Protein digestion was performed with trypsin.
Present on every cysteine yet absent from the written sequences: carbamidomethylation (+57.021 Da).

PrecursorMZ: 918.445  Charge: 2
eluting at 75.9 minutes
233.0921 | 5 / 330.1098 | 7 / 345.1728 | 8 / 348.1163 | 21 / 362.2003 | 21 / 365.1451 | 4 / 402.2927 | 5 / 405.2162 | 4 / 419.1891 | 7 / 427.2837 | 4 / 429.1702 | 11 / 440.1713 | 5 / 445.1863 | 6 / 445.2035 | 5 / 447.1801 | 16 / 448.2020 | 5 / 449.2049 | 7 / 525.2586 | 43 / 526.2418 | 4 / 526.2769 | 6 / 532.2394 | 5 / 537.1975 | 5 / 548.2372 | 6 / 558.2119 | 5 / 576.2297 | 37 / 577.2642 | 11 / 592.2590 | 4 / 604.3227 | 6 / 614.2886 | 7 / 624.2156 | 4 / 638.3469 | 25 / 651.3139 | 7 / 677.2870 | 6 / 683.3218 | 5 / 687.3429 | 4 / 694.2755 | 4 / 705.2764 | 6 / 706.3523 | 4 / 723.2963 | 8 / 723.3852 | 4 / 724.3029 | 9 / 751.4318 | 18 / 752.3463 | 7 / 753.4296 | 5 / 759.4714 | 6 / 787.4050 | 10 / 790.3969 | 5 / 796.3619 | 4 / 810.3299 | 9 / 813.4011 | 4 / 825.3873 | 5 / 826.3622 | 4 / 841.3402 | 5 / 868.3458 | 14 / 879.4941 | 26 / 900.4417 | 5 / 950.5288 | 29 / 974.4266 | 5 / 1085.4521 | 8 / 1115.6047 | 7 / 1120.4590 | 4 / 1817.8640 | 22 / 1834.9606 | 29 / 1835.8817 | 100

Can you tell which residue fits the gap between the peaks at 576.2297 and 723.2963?
gap=147.0666; residue=phenylalanine (F); residue mass=147.0684

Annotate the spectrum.
362.2003 = y3+ +QSK, 525.2586 = y4+ +Y, 638.3469 = y5+ +L, 751.4318 = y6+ +L, 879.4941 = y7+ +Q, 950.5288 = y8+ +A, 348.1163 = b3+ +MES, 576.2297 = b5+ +VE, 723.2963 = b6+ +F, 1085.4521 = b9+ +YAQ, 345.1728 = y3-NH3+, 330.1098 = b3-H2O+, 429.1702 = b4-H2O+, 558.2119 = b5-H2O+, 705.2764 = b6-H2O+, 868.3458 = b7-H2O+, 233.0921 = a2+, 548.2372 = a5+, 1835.8817 = parent+, 445.1863 = int ESVE

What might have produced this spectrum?
MESVEFYAQLLYQSK
Confidence: confident
Other candidates: none

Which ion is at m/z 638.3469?
The identity of the m/z 638.3469 peak is y5+: the last 5 residues (LYQSK), charge 1+.

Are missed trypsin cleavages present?
None were missed.